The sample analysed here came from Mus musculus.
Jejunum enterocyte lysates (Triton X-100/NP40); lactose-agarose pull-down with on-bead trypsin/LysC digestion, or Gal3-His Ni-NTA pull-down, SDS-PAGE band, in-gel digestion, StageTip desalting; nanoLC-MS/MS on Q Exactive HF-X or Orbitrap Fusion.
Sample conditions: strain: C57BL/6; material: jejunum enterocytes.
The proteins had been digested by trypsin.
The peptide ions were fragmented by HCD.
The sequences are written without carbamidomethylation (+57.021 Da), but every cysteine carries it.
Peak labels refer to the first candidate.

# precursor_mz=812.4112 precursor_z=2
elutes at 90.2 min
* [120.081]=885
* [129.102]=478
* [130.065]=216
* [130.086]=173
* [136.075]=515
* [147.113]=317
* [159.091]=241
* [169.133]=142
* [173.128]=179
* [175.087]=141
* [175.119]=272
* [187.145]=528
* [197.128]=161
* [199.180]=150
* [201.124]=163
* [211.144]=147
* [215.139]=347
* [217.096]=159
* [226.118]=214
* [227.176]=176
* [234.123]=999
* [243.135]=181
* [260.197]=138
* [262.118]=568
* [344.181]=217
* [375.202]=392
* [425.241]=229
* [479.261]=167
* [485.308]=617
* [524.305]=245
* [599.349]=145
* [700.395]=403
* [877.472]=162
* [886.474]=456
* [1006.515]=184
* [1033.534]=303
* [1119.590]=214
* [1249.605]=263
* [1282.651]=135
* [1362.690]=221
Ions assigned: 147.113 [y1], 260.197 [y2], 485.308 [y4], 599.349 [y5], 700.395 [y6], 886.474 [y7], 1033.534 [y8], 1249.605 [y10], 1362.690 [y11], 262.118 [b2], 375.202 [b3], 129.102 [y1-H2O], 130.086 [y1-NH3], 234.123 [a2], 226.118 [internal PQ], 120.081 [imm(F)], 159.091 [imm(W)]
Ranked matches:
1. NFLDTFWTNPQIK - 0.99
Elemental formula: C77H110N18O21 | Monoisotopic mass: 1622.8093 Da | Precursor error: -0.9 ppm | Intensity explained: 58% | Cleavages seen: 9 of 12 | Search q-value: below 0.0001 | Residues whose order the peaks leave open: N1-F2, D4-T5, P10-Q11